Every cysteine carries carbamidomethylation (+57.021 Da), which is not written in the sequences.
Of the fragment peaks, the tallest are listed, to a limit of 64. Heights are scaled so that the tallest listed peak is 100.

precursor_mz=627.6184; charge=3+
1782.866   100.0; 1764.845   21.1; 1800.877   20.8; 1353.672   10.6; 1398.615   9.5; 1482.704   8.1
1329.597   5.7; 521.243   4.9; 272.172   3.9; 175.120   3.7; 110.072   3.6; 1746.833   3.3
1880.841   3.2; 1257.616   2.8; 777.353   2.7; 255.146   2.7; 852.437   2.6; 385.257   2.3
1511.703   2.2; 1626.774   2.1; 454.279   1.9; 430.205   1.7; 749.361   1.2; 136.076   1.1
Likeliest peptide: GSREPSYHGSRDS[Phospho]LPR
Estimated confidence: likely, 80%
Lower-ranked matches: GSREPSYHGS[Phospho]RDSLPR (long shot, 5%)
These differ only in where the modification sits.
Protein match: G-protein coupled receptors family 1 profile domain-containing protein (A0A913X7H3)
Residues: 468-483
Organism: Exaiptasia diaphana
Neutral mass: 1879.833 Da
Assignments (first sequence): {"y1": 175.120, "y2": 272.172, "y3": 385.257, "b4": 430.205, "b7": 777.353, "b12": 1329.597, "y2-NH3": 255.146, "y4-H3PO4": 454.279, "y12-H3PO4": 1353.672, "y13-H3PO4": 1482.704, "b13-H3PO4": 1398.615, "b14-H3PO4": 1511.703, "a7": 749.361, "precursor": 1880.841, "immonium H": 110.072, "immonium Y": 136.076}

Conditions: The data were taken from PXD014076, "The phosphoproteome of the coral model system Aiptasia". Source organism: Exaiptasia diaphana. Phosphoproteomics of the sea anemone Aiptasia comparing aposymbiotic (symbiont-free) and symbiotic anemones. Experimental condition: material: whole anemones; extract: TiO2 phosphopeptide enrichment after high pH fractionation. The digestion used trypsin. Multiply charged fragments may be listed at their singly charged m/z, since the data were charge-deconvoluted.